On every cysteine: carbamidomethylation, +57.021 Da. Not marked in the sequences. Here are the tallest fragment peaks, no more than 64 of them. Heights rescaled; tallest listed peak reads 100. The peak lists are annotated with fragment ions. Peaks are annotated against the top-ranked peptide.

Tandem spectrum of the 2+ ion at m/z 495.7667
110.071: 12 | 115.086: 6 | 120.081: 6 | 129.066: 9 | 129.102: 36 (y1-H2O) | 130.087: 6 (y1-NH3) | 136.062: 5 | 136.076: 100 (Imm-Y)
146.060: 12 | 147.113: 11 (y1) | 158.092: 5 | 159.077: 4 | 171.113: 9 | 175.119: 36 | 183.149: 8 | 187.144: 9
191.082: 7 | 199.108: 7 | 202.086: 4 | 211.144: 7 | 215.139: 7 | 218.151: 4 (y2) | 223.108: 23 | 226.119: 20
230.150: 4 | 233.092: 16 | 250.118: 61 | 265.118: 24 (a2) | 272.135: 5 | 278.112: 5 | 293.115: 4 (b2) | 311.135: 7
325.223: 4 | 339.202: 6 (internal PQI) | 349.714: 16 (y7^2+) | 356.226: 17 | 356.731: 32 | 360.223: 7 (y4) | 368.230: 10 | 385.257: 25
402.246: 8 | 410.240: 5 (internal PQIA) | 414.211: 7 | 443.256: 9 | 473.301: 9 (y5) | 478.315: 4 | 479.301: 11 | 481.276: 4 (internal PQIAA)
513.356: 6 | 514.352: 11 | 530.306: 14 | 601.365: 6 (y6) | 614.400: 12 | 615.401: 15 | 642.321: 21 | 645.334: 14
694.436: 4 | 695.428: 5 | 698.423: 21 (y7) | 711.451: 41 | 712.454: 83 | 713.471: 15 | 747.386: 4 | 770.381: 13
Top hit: YEPQIAAAK
Assignment confidence: 0.99
Modifications: none
Calculated mass: 989.5182 Da
Explained intensity: 28%
Backbone bonds with an ion: 6 of 8
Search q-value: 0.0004
Protein: NADH-quinone oxidoreductase subunit I (nuoI, Q1LPV5)
Observed mass: 989.519 Da

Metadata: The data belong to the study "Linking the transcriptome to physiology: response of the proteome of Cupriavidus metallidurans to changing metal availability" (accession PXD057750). Source organism: Cupriavidus metallidurans CH34. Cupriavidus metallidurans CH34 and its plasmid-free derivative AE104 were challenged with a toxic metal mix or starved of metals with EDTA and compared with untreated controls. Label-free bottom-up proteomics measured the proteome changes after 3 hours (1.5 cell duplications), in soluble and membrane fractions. Conditions of this sample: medium: Tris-buffered mineral salt medium with sodium gluconate. The proteins underwent trypsin digestion. Peptides were fragmented with HCD and the spectra were recorded on Orbitrap Exploris 480.